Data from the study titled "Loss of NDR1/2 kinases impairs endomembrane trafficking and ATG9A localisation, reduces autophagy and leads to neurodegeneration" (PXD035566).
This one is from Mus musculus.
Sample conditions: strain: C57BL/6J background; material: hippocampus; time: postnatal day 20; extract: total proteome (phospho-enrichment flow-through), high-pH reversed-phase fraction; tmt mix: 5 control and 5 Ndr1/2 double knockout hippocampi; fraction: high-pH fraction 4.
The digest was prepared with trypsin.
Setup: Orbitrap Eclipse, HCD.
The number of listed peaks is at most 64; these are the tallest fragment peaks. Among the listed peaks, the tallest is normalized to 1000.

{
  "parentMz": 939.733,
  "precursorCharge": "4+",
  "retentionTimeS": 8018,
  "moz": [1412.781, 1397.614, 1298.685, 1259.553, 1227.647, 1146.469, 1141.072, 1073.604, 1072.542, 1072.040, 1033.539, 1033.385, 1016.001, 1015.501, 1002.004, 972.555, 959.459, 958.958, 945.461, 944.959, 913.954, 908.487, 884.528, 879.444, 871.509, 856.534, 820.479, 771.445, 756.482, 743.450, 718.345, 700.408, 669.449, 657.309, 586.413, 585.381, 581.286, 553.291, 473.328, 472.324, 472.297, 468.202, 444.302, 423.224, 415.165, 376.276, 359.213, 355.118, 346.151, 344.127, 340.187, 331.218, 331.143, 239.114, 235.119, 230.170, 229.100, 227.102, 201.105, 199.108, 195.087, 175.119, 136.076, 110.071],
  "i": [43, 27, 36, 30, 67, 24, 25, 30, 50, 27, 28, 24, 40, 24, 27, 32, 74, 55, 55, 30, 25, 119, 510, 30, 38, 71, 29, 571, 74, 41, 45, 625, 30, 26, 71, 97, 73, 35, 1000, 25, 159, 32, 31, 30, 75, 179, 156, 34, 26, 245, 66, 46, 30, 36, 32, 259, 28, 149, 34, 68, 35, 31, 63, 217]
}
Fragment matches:
- 110.071: immonium H
- 136.076: immonium Y
- 195.087: internal-HG
- 199.108: internal-PE-CO
- 201.105: internal-PM-CO
- 227.102: internal-PE
- 229.100: internal-PM
- 230.170: whole tag
- 235.119: internal-HP
- 239.114: internal-TH
- 331.143: internal-GC[+57.0215]I
- 331.218: a1
- 340.187: internal-PEL
- 344.127: internal-PMD
- 355.118: internal-HGC[+57.0215]
- 359.213: b1
- 376.276: y1
- 415.165: internal-PMDA
- 444.302: a2
- 468.202: internal-HGC[+57.0215]I
- 472.297: b2
- 473.328: y2
- 585.381: b3
- 586.413: y3
- 657.309: internal-PELTTD
- 669.449: y4-CH4SO
- 700.408: b4
- 743.450: a5
- 756.482: y5-CH4SO
- 771.445: b5
- 820.479: y5
- 856.534: a6
- 871.509: y6-CH4SO
- 884.528: b6
- 958.958: b15^2
- 959.459: b15^2 iso1
- 972.555: y7-CH4SO
- 1015.501: b16^2
- 1016.001: b16^2 iso1
- 1072.040: b17^2
- 1072.542: b17^2 iso1
- 1073.604: y8-CH4SO
- 1227.647: b9
- 1298.685: b10
- 1412.781: y11-CH4SO
Suggested sequence: [+229.1629]-ELLDALPMDAYTHGC[+57.0215]ILHPELTTDSM[+15.9949]IPK[+229.1629], 99%
PTMs: a TMT 6/10/11-plex tag on the N-terminus, carbamidomethylation on C15, oxidation on M26 and a TMT 6/10/11-plex tag on K29 | Bond coverage: 15 of 28 | From protein: Ganglioside-induced differentiation-associated protein 1-like 1 (Gdap1l1, Q8VE33) | Position in protein: 150-178 | Precursor neutral mass: 3754.903 Da | Order not fixed by the main ion series: P7-D9, Y11-C15, H18-D24, S25-M26